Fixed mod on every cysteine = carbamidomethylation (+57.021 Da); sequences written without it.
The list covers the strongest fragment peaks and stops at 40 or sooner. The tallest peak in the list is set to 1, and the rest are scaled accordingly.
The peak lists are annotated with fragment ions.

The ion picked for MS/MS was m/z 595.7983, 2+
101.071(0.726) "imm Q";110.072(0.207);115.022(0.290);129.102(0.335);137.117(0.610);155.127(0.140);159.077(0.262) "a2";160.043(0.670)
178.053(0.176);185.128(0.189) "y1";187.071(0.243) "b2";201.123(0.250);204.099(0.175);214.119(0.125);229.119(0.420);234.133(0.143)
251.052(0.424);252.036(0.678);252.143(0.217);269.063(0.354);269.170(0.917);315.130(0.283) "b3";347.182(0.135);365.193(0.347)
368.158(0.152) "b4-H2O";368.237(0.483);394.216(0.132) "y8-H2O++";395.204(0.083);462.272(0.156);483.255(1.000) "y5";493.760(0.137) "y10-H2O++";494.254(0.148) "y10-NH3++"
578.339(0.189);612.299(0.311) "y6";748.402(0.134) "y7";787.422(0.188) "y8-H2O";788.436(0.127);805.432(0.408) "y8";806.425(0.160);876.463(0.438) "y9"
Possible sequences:
1. DAQAGK(+8)EPGGSR(+10), probability 0.99
Elemental formula: C34[13C]12H77N11[15N]6O19
Calculated monoisotopic mass: 1189.5806 Da
Precursor mass error: +1.2 ppm
Intensity explained: 38%
Cleavages seen: 7 of 11
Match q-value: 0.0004
Protein's organism: Homo sapiens
Measured neutral mass: 1189.582 Da
Order not shown by the fragments: D1-A2, P8-S11

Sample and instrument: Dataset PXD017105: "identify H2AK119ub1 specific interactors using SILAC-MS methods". organism=Homo sapiens. Conditions of this sample: strain: HEK293T; material: nuclear extract pull-down; extract: mononucleosome pull-down, in-gel digest; bait: H2AK119ub1 mononucleosome and unmodified H2A mononucleosome mixed. Peptides were produced with trypsin as the protease. The spectra come from Q Exactive, and fragmentation was by HCD.